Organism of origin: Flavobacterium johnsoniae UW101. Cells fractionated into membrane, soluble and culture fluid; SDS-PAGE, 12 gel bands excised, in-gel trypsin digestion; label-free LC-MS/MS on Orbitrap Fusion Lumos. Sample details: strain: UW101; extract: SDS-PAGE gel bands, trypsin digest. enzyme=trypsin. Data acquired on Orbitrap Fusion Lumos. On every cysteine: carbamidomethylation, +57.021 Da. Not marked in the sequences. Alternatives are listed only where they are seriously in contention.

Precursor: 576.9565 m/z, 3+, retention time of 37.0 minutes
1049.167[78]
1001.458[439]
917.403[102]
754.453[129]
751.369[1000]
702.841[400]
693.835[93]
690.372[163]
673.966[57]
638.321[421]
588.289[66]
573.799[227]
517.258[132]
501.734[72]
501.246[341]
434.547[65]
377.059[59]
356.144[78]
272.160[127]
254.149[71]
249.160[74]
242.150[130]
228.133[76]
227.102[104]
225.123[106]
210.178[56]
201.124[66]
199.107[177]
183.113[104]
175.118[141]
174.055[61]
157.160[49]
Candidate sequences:
1) AGVPEELVEDEMVRR	0.99
Modified residues: none
Molecular formula: C72H121N21O26S
Intensity explained: 65%
Bonds covered: 7 of 14
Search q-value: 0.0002
From protein: ABC transporter related (Fjoh_0285, A5FN91)
Position in protein: 216-230
Taxon: Flavobacterium johnsoniae
Measured neutral mass: 1727.848 Da
Order not shown by the fragments: A1-V3, V8-D10, E11-R14
Assignments: 175.12 = y(1), 199.11 = int. PE-CO, 227.10 = int. PE, 228.13 = b(3), 254.15 = int. GVP, 356.14 = int. PEE, 501.25 = y(12)³⁺, 517.26 = y(8)²⁺, 573.80 = y(9)²⁺, 638.32 = y(10)²⁺, 690.37 = y(5), 693.84 = y(11)-H2O²⁺, 702.84 = y(11)²⁺, 751.37 = y(12)²⁺